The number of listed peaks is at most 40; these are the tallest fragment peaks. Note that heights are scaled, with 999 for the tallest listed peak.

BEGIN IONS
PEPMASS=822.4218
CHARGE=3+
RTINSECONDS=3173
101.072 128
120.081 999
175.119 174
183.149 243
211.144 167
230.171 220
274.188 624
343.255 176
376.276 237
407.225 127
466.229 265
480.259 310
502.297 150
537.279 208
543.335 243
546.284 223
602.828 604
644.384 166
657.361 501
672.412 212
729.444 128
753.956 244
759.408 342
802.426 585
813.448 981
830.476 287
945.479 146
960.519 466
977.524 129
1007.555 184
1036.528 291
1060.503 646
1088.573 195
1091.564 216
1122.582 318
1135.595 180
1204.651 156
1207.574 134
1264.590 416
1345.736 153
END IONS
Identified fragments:
175.12  y1 +R
274.19  y2 +V
502.30  y4 +LD
813.45  y7 +PVD
407.23  y7 2+
960.52  y8 +F
1088.57  y9 +Q
543.34  b3 +[+229.1629]-EAL
644.38  b4 +T
759.41  b5 +D
945.48  b7 +AD
1060.50  b8 +D
1207.57  b9 +F
1264.59  b10 +G
101.07  immonium Q
120.08  immonium F
230.17  tag ion
Possible peptides: {"[+229.1629]-EALTDADDFGLQFPVDLDVR": "firm"}
Modifications: a TMT 6/10/11-plex tag on the N-terminus
Molecular formula: C107[13C]4H170N25[15N]O37
Calculated monoisotopic mass: 2464.2325 Da
Explained intensity: 51%
Precursor neutral mass: 2464.244 Da
Stretches of unproven order: E1-L3, A6-D7, P14-D16, L17-D18

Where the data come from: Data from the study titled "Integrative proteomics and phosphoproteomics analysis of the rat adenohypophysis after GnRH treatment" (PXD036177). The sample analysed here came from Rattus norvegicus. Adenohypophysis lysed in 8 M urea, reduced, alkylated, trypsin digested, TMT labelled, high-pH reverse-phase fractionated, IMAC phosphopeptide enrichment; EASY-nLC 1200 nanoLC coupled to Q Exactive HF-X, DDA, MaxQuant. Digestion protease: trypsin. Fragmentation = HCD.